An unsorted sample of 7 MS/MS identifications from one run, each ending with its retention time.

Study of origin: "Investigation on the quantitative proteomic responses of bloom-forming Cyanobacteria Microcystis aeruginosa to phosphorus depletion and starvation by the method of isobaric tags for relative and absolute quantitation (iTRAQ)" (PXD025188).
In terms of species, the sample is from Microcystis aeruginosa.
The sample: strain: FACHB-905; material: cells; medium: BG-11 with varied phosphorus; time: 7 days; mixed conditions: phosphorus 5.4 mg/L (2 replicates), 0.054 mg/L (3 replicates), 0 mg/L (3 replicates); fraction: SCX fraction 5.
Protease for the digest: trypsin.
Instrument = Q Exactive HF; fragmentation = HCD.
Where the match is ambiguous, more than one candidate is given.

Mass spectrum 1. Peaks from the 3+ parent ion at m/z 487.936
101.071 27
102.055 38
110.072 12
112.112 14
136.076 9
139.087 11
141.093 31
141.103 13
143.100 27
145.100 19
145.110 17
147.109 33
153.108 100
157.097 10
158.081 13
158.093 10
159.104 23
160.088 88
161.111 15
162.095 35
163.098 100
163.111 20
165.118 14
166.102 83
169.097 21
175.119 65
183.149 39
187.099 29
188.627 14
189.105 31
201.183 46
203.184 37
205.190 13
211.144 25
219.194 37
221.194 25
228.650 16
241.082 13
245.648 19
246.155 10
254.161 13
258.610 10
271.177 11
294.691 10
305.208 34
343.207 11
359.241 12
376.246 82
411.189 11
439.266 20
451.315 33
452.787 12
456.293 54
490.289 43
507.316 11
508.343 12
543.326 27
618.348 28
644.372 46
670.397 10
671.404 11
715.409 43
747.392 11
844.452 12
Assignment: (itraq8)-ANQEATSPAIR (confidence 0.99)
Assigned peaks: 175.119 (y1), 359.241 (y3), 456.293 (y4), 228.650 (y4^2+), 543.326 (y5), 644.372 (y6), 715.409 (y7), 844.452 (y8), 376.246 (b1), 490.289 (b2), 618.348 (b3), 747.392 (b4), 158.093 (y1-17), 271.177 (y2-17), 439.266 (y4-17), 101.071 (immonium Q), 102.055 (immonium E)
tR = 15.3 min

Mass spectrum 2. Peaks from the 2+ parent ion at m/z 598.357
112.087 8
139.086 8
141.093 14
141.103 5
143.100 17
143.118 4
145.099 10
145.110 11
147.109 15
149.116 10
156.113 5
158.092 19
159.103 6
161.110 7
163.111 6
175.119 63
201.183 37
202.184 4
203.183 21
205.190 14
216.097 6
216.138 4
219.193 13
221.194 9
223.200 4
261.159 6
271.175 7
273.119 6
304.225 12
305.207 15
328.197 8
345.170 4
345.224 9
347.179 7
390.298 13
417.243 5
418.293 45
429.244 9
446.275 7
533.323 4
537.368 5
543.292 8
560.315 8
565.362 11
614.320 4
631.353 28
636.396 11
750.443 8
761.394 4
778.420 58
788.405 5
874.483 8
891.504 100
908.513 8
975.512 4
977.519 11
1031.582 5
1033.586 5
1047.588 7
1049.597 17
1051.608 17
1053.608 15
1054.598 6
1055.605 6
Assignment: (itraq8)-LFANTGIR (confidence 0.99)
Assigned peaks: 175.119 (y1), 345.224 (y3), 446.275 (y4), 560.315 (y5), 631.353 (y6), 778.420 (y7), 418.293 (b1), 565.362 (b2), 636.396 (b3), 750.443 (b4), 908.513 (b6), 158.092 (y1-17), 271.175 (y2-17), 328.197 (y3-17), 429.244 (y4-17), 543.292 (y5-17), 614.320 (y6-17), 761.394 (y7-17), 390.298 (a1), 537.368 (a2), 216.097 (int NT), 273.119 (int NTG), 112.087 (immonium R-17)
tR = 27.1 min

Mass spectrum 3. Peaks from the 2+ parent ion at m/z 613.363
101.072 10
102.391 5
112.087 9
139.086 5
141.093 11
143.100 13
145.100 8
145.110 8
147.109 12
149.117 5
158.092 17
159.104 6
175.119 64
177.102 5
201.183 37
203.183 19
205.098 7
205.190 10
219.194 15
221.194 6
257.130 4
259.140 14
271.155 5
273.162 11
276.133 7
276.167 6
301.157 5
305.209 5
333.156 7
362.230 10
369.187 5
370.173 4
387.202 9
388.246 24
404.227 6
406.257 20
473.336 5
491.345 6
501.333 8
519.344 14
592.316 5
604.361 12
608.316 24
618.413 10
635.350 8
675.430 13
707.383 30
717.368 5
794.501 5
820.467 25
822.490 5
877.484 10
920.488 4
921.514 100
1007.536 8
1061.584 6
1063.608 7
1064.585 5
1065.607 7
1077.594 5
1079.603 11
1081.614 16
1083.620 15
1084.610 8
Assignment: (itraq8)-TIVGFQTR (confidence 0.99)
Assigned peaks: 175.119 (y1), 276.167 (y2), 404.227 (y3), 608.316 (y5), 707.383 (y6), 820.467 (y7), 406.257 (b1), 519.344 (b2), 618.413 (b3), 675.430 (b4), 158.092 (y1-17), 259.140 (y2-17), 387.202 (y3-17), 501.333 (b2-18), 491.345 (a2), 604.361 (prec-18^2+), 333.156 (int GFQ), 101.072 (immonium Q), 112.087 (immonium R-17)
tR = 22.2 min

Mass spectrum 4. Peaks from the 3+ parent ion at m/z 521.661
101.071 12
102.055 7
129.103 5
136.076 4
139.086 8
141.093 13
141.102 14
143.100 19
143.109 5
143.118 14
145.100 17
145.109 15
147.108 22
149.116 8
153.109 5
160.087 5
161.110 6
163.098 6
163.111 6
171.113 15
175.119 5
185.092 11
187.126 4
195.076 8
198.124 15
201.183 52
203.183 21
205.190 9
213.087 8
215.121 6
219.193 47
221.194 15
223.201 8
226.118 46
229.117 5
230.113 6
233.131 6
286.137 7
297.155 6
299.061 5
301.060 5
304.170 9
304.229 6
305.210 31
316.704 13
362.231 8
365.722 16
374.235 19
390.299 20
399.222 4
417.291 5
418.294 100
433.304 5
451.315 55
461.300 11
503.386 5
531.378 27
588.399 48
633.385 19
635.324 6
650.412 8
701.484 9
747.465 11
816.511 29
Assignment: (itraq8)-LIGIDPQAK(itraq8) (confidence 0.99)
Assigned peaks: 451.315 (y1), 650.412 (y3), 747.465 (y4), 374.235 (y4^2+), 418.294 (b1), 531.378 (b2), 588.399 (b3), 701.484 (b4), 816.511 (b5), 433.304 (y1-18), 633.385 (y3-17), 365.722 (y4-17^2+), 390.299 (a1), 503.386 (a2), 286.137 (int GID), 297.155 (int PQA), 399.222 (int IGID), 101.071 (immonium Q), 305.210 (tag ion)
tR = 26.8 min

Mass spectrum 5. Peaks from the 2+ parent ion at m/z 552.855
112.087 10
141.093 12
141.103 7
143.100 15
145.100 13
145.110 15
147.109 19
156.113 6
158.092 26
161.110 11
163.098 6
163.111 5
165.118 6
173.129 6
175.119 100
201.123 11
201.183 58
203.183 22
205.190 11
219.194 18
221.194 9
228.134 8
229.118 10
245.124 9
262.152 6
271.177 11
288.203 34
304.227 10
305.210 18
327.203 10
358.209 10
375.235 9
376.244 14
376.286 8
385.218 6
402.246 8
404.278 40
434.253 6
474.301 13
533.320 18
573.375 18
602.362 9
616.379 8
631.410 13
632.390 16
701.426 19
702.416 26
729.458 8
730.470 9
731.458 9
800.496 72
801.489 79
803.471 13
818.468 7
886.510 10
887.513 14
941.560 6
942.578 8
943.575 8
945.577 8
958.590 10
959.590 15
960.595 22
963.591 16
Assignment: (itraq8)-VVQVLSR (confidence 0.99)
Assigned peaks: 175.119 (y1), 262.152 (y2), 375.235 (y3), 474.301 (y4), 602.362 (y5), 701.426 (y6), 404.278 (b1), 631.410 (b3), 730.470 (b4), 158.092 (y1-17), 245.124 (y2-17), 358.209 (y3-17), 376.286 (a1), 327.203 (int VQV), 112.087 (immonium R-17)
tR = 23.8 min

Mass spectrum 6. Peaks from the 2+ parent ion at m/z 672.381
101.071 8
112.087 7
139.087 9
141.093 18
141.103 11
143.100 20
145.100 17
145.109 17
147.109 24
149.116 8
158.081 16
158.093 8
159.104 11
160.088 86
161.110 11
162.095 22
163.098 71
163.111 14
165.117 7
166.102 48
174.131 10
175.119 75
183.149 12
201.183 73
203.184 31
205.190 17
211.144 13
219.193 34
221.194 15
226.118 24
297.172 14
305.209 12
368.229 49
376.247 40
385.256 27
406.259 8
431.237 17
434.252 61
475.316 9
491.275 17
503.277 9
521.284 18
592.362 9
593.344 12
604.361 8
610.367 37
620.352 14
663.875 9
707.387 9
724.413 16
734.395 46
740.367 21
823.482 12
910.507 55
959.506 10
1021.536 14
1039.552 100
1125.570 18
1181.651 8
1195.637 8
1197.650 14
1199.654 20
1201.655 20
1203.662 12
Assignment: (itraq8)-ESVNPQPLR (confidence 0.99)
Assigned peaks: 175.119 (y1), 385.256 (y3), 610.367 (y5), 724.413 (y6), 823.482 (y7), 910.507 (y8), 434.252 (b1), 521.284 (b2), 620.352 (b3), 734.395 (b4), 959.506 (b6), 158.093 (y1-17), 368.229 (y3-17), 593.344 (y5-17), 297.172 (y5-17^2+), 707.387 (y6-17), 503.277 (b2-18), 406.259 (a1), 592.362 (a3), 663.875 (prec-17^2+), 183.149 (int PL-28), 211.144 (int PL), 226.118 (int PQ), 101.071 (immonium Q), 112.087 (immonium R-17)
tR = 16.8 min

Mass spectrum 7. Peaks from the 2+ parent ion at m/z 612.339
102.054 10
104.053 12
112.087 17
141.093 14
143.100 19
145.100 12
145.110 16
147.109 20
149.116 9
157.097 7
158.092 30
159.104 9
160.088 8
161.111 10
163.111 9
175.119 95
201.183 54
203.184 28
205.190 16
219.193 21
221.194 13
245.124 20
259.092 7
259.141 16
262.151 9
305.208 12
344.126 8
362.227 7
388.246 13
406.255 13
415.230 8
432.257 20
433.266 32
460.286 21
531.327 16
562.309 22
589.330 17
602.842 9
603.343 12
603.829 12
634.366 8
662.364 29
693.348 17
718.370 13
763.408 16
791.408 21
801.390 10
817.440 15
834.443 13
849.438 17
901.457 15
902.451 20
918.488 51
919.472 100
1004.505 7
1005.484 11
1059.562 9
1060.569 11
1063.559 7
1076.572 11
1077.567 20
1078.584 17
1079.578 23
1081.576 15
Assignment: (itraq8)-QEMVGLSR (confidence 0.99)
Assigned peaks: 175.119 (y1), 262.151 (y2), 432.257 (y4), 531.327 (y5), 662.364 (y6), 791.408 (y7), 433.266 (b1), 562.309 (b2), 693.348 (b3), 849.438 (b5), 158.092 (y1-17), 245.124 (y2-17), 415.230 (y4-17), 603.343 (prec-18^2+), 603.829 (prec-17^2+), 102.054 (immonium E), 104.053 (immonium M), 112.087 (immonium R-17)
tR = 20.3 min